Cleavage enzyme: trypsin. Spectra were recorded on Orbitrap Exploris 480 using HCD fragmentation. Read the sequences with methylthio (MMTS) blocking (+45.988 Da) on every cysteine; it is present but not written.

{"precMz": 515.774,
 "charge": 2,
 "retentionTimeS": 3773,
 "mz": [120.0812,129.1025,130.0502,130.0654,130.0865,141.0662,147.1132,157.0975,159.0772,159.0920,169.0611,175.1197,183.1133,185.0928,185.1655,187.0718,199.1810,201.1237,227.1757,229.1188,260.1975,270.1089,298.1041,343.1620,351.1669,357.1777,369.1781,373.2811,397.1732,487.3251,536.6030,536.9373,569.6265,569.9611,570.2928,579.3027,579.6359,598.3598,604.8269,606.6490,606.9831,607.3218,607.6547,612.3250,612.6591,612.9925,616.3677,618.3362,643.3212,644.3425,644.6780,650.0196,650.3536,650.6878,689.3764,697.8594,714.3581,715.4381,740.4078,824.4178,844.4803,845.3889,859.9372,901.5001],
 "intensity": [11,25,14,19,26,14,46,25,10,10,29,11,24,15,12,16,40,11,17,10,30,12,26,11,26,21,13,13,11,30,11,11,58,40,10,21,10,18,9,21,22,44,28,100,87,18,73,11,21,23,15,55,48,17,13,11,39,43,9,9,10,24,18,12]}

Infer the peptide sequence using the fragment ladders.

The precursor sits at m/z 515.774 with charge 2+, so the neutral mass is 1029.533 Da.

y-ion series, C-terminus onward, starting at 19.018 (water plus a proton):
y1 147.1132: +128.0954 = K
y2 260.1975: +113.0843 = L/I
y3 373.2811: +113.0836 = L/I
y4 487.3251: +114.0440 = N
y5 616.3677: +129.0426 = E
y6 715.4381: +99.0704 = V
y7 844.4803: +129.0422 = E
y8 901.5001: +57.0198 = G
From the final y ion to the whole peptide (MH+): 129.04 = E

The matched peptide reads EGEVENLLK and has a calculated mass of 1029.534 Da. The mass differences alone cannot distinguish L from I.

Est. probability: 0.99
Interpreted peaks:
* 616.3677 = y5
* 147.1132 = y1
* 715.4381 = y6
* 487.3251 = y4
* 260.1975 = y2
* 169.0611 = b2-H2O
* 130.0865 = y1-NH3
* 298.1041 = b3-H2O
* 129.1025 = y1-H2O
* 357.1777 = internal ENL
* 598.3598 = y5-H2O
* 187.0718 = b2
* 373.2811 = y3
* 901.5001 = y8
* 397.1732 = b4-H2O
* 343.1620 = internal VEN
* 844.4803 = y7
* 159.0772 = a2